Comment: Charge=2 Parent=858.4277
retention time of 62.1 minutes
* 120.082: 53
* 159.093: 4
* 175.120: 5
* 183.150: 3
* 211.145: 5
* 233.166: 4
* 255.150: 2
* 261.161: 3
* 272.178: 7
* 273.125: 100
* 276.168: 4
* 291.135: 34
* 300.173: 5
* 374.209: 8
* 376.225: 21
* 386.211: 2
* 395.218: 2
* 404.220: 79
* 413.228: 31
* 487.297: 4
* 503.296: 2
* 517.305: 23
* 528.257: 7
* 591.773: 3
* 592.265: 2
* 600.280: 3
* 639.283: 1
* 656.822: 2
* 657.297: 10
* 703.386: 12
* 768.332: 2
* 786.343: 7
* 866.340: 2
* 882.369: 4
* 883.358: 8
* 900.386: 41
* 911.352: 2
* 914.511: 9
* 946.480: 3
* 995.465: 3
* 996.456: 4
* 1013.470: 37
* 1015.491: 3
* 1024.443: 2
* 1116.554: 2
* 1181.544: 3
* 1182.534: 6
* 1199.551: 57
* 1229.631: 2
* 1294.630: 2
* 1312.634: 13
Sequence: [+42.0106]-TFLIWINEEDHTR
P(correct): 99%
PTMs: acetylation on the N-terminus; Precursor error: +5.5 ppm; Intensity explained: 91%; Bond coverage: 11 of 12; Taxon: Homo sapiens; Measured neutral mass: 1714.841 Da; Order not shown by the fragments: T1-F2
Interpreted peaks:
* 175.120 = y1
* 276.168 = y2
* 413.228 = y3
* 528.257 = y4
* 657.297 = y5
* 786.343 = y6
* 900.386 = y7
* 1013.470 = y8
* 1199.551 = y9
* 600.280 = y9^2+
* 1312.634 = y10
* 656.822 = y10^2+
* 291.135 = b2
* 404.220 = b3
* 517.305 = b4
* 703.386 = b5
* 395.218 = y3-H2O
* 639.283 = y5-H2O
* 768.332 = y6-H2O
* 882.369 = y7-H2O
* 883.358 = y7-NH3
* 995.465 = y8-H2O
* 1181.544 = y9-H2O
* 1182.534 = y9-NH3
* 1294.630 = y10-H2O
* 273.125 = b2-H2O
* 386.211 = b3-H2O
* 376.225 = a3
* 233.166 = int(FL-CO)
* 261.161 = int(FL)
* 272.178 = int(IW-CO)
* 300.173 = int(IW)
* 120.082 = imm. F
* 159.093 = imm. W

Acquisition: The specimen is from Homo sapiens. The protease here was trypsin. Dissociation method: HCD.